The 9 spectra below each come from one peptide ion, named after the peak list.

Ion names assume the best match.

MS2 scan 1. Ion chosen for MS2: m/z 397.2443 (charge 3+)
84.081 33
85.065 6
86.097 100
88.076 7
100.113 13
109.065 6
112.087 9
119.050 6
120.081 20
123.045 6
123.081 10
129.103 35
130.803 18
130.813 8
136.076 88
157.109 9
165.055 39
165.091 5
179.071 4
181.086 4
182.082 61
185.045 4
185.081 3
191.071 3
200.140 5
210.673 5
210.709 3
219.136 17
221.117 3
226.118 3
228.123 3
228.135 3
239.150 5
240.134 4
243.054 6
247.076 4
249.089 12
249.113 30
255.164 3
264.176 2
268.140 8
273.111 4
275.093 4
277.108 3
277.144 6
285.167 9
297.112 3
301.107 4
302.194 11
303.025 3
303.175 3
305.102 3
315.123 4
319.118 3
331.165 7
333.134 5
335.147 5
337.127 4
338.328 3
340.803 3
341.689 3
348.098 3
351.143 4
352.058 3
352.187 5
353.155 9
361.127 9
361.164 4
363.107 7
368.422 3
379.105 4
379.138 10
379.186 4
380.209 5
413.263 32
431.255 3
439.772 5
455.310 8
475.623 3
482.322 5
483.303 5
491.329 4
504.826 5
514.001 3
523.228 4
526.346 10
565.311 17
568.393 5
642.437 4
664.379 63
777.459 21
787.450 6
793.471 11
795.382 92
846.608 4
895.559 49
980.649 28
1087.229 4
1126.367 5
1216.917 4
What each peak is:
imm. K-NH3 84.081
imm. L/I 86.097
imm. R-NH3 112.087
imm. Y 136.076
y1 182.082
internal-NI-CO 200.140
internal-NI 228.135
b4-NH3++ 255.164
b2-NH3 268.140
b2 285.167
b3 413.263
b7-NH3++ 439.772
internal-LVRN 483.303
b8++ 504.826
b4 526.346
y4 565.311
y5 664.379
y6 777.459
b7 895.559
Possible identities:
- RQKLVRNIY: high
PTMs: none | Share of listed intensity explained: 45% | Cleavages seen: 6 of 8

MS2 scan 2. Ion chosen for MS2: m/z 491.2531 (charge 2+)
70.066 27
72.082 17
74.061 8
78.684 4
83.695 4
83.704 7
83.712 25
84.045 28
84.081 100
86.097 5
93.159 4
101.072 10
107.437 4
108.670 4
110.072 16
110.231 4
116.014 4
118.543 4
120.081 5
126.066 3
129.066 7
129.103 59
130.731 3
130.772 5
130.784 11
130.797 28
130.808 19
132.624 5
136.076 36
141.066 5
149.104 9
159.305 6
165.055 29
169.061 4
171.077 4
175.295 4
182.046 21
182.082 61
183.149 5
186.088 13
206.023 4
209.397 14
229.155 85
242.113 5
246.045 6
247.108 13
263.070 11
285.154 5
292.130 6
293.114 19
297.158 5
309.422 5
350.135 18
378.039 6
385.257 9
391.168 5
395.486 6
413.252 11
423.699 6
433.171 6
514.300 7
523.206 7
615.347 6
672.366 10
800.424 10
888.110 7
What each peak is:
imm. V 72.082
imm. T 74.061
imm. Q-NH3 84.045
imm. K-NH3 84.081
imm. Q 101.072
imm. Y 136.076
y1 182.082
internal-GQV 285.154
y2-H2O 292.130
y2-NH3 293.114
b3-NH3 297.158
y3-NH3 350.135
a4 385.257
b4 413.252
b5 514.300
b6 615.347
b7 672.366
b8 800.424
Possible identities:
- KGQVTTGQY: high
PTMs: none | Share of listed intensity explained: 40% | Cleavages seen: 5 of 8

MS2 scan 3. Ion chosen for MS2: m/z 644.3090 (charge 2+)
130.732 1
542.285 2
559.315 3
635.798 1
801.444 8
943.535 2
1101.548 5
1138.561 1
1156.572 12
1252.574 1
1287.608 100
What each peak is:
y4-NH3 542.285
y4 559.315
p-NH3++ 635.798
y6 801.444
y9 1101.548
b10 1138.561
p 1287.608
Possible identities:
- GEQGDIEPRRM: fairly high
PTMs: none | Share of listed intensity explained: 89% | Cleavages seen: 4 of 10

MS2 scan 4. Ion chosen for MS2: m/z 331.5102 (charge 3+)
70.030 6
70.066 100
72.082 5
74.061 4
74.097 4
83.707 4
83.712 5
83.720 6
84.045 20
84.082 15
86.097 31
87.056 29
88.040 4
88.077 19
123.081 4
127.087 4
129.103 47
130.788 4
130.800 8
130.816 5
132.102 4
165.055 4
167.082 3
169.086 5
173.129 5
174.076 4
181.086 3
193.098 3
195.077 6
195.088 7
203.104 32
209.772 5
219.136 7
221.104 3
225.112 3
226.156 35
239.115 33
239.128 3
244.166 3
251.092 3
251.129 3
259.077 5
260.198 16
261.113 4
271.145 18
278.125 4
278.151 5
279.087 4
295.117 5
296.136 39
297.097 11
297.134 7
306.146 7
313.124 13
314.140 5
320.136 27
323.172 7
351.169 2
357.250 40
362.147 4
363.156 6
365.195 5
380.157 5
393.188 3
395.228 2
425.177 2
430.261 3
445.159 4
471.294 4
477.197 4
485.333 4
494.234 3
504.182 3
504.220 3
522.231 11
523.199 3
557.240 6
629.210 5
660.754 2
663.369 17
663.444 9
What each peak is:
imm. P 70.066
a1 74.061
imm. E-H2O 84.045
imm. K-NH3 84.082
imm. L/I 86.097
imm. N 87.056
y1 132.102
b2-H2O 221.104
b2 239.115
y2 260.198
b3-H2O 278.125
b3 296.136
y3 357.250
a4 365.195
b4 393.188
y4 471.294
a5 494.234
b5-H2O 504.220
b5 522.231
Possible identities:
- THGPENPKL: high
PTMs: none | Share of listed intensity explained: 44% | Cleavages seen: 7 of 8

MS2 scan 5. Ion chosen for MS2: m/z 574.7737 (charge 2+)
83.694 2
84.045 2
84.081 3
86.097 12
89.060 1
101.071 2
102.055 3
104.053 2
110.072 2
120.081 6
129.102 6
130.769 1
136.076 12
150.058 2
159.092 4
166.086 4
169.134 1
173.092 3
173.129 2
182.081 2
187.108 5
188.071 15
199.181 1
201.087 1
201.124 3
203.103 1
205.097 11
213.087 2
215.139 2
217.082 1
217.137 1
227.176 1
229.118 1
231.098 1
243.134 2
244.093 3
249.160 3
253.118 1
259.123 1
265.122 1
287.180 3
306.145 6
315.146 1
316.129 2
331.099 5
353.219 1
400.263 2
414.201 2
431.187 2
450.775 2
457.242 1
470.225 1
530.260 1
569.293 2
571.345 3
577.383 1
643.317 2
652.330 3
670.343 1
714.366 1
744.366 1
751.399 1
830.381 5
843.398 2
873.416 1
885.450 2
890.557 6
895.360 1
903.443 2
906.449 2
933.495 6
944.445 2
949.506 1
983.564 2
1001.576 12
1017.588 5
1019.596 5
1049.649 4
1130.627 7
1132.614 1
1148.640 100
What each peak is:
imm. E-H2O 84.045
imm. K-NH3 84.081
imm. Q 101.071
imm. E 102.055
imm. W 159.092
a2 173.092
b2 201.087
y1 205.097
y2 306.145
b4 457.242
b5 643.317
b7 843.398
b8 944.445
Possible identities:
- AEKQWAETW: fairly high
PTMs: none | Share of listed intensity explained: 13% | Cleavages seen: 5 of 8

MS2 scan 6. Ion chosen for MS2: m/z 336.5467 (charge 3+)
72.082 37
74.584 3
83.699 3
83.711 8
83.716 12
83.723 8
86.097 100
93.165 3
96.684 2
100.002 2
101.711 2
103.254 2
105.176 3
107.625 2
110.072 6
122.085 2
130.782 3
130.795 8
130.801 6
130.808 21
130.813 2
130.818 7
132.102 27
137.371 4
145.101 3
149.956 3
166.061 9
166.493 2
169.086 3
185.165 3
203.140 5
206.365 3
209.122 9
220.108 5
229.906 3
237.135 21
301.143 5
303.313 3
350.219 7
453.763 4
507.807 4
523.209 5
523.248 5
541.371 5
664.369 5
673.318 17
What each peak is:
imm. V 72.082
imm. L/I 86.097
imm. H 110.072
y1 132.102
y2 203.140
b2 237.135
b3 350.219
Possible identities:
- VHLKDLVAL: fairly high
PTMs: none | Share of listed intensity explained: 50% | Cleavages seen: 4 of 8

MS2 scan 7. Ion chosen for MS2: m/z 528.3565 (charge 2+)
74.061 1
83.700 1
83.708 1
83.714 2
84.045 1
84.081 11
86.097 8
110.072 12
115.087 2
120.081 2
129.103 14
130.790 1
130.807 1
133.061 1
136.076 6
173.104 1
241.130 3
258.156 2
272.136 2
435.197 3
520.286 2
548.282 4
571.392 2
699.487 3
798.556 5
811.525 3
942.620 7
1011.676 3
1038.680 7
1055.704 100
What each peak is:
a1 74.061
imm. K-NH3 84.081
imm. L/I 86.097
b2-NH3 241.130
b2 258.156
y5 571.392
y6 699.487
y7 798.556
b7 811.525
p 1055.704
Possible identities:
- TRVKAVRIL: fairly high
PTMs: none | Share of listed intensity explained: 65% | Cleavages seen: 4 of 8

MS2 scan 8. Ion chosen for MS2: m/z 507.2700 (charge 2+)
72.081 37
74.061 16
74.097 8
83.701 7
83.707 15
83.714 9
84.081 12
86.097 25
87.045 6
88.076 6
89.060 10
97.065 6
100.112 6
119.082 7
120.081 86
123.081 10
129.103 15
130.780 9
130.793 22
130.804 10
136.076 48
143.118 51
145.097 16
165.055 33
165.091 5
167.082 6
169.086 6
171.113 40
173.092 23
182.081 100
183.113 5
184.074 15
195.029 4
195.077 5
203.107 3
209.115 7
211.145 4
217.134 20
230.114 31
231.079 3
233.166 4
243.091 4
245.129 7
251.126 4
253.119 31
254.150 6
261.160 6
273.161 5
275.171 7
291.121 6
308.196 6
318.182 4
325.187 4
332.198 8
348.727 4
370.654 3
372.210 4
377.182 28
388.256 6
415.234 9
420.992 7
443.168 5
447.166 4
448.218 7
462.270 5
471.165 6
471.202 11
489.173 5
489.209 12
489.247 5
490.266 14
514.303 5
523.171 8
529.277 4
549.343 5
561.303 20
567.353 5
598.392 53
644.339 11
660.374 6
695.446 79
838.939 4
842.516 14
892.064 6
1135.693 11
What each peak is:
imm. V 72.081
a1 74.061
imm. L/I 86.097
imm. F 120.081
imm. Y 136.076
y1 182.081
b2 230.114
y2 253.119
internal-FIA 332.198
b3 377.182
a4 462.270
b4 490.266
b5 561.303
b6 660.374
Possible identities:
- TQFIAVTAY: high
PTMs: none | Share of listed intensity explained: 37% | Cleavages seen: 7 of 8

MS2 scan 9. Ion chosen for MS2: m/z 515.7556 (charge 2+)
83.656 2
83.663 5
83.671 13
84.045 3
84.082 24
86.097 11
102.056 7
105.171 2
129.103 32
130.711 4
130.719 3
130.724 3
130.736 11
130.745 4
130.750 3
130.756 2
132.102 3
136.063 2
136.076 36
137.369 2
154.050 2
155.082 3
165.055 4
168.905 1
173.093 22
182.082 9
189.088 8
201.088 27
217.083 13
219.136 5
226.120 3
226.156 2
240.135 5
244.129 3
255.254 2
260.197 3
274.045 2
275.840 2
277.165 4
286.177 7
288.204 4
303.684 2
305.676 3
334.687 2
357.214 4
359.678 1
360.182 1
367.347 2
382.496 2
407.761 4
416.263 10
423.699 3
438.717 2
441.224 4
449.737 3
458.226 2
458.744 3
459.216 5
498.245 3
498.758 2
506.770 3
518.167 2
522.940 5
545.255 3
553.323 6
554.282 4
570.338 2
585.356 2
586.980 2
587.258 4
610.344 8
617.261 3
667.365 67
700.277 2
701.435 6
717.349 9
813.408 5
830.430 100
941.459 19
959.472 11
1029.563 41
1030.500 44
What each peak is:
imm. E-H2O 84.045
imm. L/I 86.097
imm. E 102.056
y1 132.102
imm. Y 136.076
a2 173.093
b2 201.088
y4++ 277.165
y2 288.204
y5++ 305.676
y3 416.263
y4 553.323
y5 610.344
y6 667.365
y7-NH3 813.408
y7 830.430
y8-H2O 941.459
y8 959.472
Possible identities:
- AEYGGHQRL: high
PTMs: none | Share of listed intensity explained: 49% | Cleavages seen: 8 of 8

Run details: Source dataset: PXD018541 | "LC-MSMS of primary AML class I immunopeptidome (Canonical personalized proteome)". The origin of the sample is Homo sapiens. The samples were not digested with a protease. Instrument: Q Exactive HF.